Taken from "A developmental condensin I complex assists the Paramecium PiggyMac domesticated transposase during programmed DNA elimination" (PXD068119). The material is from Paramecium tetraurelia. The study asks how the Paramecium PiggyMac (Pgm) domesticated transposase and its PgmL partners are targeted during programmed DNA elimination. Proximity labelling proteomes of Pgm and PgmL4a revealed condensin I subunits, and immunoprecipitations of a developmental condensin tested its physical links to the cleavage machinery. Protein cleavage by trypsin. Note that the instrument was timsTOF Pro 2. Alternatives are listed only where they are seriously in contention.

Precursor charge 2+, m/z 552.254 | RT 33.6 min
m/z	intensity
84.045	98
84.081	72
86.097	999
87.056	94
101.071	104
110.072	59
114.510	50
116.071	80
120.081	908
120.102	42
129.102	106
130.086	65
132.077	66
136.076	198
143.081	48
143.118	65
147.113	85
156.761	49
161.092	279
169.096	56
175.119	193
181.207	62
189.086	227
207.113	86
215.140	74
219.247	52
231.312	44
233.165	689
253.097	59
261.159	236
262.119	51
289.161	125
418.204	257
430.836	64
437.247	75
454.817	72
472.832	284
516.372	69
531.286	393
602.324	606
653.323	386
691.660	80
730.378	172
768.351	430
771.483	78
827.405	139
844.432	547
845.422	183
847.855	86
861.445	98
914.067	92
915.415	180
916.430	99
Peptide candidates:
#1 TSFDSEYVR (prob. 99%)
Theoretical neutral mass: 1102.4931 Da
Bond coverage: 5 of 8
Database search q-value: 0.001
Species: Paramecium tetraurelia
Residues whose order the peaks leave open: T1-S2, S5-E6, Y7-V8
What each peak is:
imm(E-H2O) 84.045
imm(F) 120.081
imm(Y) 136.076
a2 161.092
y1 175.119
b2 189.086
y3 437.247
y5 653.323
y6 768.351
y7 915.415